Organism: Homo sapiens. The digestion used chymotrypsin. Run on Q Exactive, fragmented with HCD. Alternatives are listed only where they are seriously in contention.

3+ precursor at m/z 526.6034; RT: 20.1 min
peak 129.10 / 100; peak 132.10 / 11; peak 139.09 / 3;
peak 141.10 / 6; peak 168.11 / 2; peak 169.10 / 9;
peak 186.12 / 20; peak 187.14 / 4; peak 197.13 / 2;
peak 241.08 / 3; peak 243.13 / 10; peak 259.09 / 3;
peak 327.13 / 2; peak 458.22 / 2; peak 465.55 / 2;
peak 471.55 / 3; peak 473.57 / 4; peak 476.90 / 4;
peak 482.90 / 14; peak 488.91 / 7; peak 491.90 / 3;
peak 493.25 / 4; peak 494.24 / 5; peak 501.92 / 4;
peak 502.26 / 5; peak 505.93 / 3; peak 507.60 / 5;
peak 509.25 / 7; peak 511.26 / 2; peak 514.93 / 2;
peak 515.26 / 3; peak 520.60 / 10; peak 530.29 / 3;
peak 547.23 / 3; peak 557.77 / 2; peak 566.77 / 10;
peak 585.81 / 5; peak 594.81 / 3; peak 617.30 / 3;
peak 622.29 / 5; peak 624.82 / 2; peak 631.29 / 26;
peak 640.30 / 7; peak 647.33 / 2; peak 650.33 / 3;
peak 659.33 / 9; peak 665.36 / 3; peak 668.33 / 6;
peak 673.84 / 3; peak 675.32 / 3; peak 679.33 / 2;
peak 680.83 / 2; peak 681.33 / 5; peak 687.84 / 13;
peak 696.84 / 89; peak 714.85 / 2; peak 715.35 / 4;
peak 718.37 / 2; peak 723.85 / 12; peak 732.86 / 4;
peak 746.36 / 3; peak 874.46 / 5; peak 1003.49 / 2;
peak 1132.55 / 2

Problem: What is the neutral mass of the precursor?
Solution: The m/z less the proton mass (1.00728), all multiplied by 3, is 1576.788 Da.

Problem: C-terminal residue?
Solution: Leucine or isoleucine (L/I)

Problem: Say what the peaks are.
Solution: 132.10 y1, 647.33 y5, 718.37 y6, 624.82 y10(2+), 668.33 y11(2+), 696.84 y12(2+), 507.60 y13(3+), 186.12 b2, 530.29 b10(2+), 594.81 b11(2+), 659.33 b12(2+), 723.85 b13(2+), 243.13 y2-18, 687.84 y12-18(2+), 168.11 b2-18, 169.10 b2-17, 585.81 b11-18(2+), 650.33 b12-18(2+), 714.85 b13-18(2+), 520.60 p-18(3+), 241.08 int EE-18, 259.09 int EE, 458.22 int AKEE

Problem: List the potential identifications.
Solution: GKGSMRDKAKEEEL
Chance of being right: 99%
Other contenders: none in contention